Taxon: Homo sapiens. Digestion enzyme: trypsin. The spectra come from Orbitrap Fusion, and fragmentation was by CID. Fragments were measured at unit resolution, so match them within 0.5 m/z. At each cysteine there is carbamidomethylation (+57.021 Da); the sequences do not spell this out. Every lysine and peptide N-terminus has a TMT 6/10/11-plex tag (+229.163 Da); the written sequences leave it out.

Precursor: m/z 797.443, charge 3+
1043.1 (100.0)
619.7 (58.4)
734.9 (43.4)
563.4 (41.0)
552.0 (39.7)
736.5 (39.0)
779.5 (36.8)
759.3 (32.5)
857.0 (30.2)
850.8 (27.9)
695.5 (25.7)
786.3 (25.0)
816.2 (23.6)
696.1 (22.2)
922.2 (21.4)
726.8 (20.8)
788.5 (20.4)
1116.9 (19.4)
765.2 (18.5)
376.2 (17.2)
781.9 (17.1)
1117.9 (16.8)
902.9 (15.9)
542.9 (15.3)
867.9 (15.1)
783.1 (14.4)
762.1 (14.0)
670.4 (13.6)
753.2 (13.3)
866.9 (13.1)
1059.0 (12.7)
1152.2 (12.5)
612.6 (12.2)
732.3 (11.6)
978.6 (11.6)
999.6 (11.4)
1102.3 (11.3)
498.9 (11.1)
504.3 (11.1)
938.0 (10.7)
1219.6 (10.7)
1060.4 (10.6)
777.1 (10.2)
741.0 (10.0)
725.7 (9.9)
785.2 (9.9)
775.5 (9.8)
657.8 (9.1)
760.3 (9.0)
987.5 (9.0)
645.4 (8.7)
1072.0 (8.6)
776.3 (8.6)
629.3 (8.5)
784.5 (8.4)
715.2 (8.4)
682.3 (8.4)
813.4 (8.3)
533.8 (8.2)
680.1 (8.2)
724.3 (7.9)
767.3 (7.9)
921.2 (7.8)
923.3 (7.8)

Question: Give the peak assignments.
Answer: [(498.9, "b5++"), (563.4, "b6++"), (619.7, "b7++"), (670.4, "b8++"), (715.2, "b2"), (734.9, "b9++"), (759.3, "y6"), (760.3, "y6 isotope"), (786.3, "b3"), (816.2, "b10++"), (922.2, "y7"), (923.3, "y7 isotope"), (1059.0, "b14++")]

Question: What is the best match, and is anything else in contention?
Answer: QKAPLEITEYPCVEVR (very high)